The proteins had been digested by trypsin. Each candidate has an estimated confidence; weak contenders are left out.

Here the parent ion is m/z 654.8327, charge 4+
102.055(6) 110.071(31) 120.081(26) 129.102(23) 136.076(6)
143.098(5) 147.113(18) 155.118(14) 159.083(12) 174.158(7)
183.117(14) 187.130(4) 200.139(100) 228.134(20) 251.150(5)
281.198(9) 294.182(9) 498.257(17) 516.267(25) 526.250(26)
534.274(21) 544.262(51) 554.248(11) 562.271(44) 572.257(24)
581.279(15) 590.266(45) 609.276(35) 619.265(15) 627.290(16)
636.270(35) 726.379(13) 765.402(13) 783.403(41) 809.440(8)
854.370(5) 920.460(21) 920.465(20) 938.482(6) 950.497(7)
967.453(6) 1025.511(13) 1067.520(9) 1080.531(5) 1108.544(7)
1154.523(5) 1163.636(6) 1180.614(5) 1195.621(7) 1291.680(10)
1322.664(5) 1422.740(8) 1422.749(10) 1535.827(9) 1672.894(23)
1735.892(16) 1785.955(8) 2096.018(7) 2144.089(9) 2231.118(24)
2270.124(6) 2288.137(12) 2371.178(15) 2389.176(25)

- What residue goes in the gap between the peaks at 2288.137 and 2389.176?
  The gap equals 101.039 and corresponds to threonine (T), which has a residue mass of 101.048.

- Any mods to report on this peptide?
  No, nothing to report.

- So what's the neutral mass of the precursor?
  Computed: 2615.302 Da. Method: (m/z − 1.00728) × 4.

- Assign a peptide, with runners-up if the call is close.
  NITGSDENLHILELFHGPTYAFK [0.99]

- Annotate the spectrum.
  [(102.055, "imm(E)"), (110.071, "imm(H)"), (120.081, "imm(F)"), (129.102, "y1-H2O"), (136.076, "imm(Y)"), (147.113, "y1"), (200.139, "a2"), (228.134, "b2"), (251.150, "int LH"), (294.182, "y2"), (534.274, "y9(2+)"), (726.379, "y6"), (765.402, "y7-H2O"), (783.403, "y7"), (920.460, "y8"), (950.497, "y16(2+)"), (1067.520, "y9"), (1180.614, "y10"), (1422.740, "y12"), (1535.827, "y13"), (1672.894, "y14"), (1785.955, "y15"), (2144.089, "y18"), (2231.118, "y19"), (2270.124, "y20-H2O"), (2288.137, "y20"), (2371.178, "y21-H2O"), (2389.176, "y21")]

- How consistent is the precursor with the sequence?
  Expected m/z 654.8328; deviation -0.1 ppm.

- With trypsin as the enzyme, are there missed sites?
  There are none.

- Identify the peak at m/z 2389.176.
  m/z 2389.176: y21, the last 21 residues (TGSDENLHILELFHGPTYAFK), charge 1+.